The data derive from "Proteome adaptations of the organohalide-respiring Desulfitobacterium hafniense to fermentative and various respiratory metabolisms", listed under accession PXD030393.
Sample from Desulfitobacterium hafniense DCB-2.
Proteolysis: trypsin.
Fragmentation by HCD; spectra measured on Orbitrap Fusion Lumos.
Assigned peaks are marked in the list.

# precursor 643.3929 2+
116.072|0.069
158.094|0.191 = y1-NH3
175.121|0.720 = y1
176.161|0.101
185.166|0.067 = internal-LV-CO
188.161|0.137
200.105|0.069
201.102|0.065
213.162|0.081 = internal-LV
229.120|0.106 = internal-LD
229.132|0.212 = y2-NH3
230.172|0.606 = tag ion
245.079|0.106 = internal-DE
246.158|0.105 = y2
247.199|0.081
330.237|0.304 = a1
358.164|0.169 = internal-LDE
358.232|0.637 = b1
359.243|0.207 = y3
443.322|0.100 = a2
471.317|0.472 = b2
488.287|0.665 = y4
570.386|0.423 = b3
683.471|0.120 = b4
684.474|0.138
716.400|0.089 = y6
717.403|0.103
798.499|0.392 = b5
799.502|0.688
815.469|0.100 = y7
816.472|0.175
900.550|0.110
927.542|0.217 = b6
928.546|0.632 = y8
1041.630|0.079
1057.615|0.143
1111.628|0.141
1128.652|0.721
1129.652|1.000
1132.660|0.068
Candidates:
  (tmt)-QLVLDEIAR - confident
Elemental formula: C54[13C]4H101N14[15N]O17 | Theoretical neutral mass: 1284.7604 Da | Share of listed intensity explained: 63% | Bonds covered: 8 of 8 | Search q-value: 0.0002 | Measured neutral mass: 1284.771 Da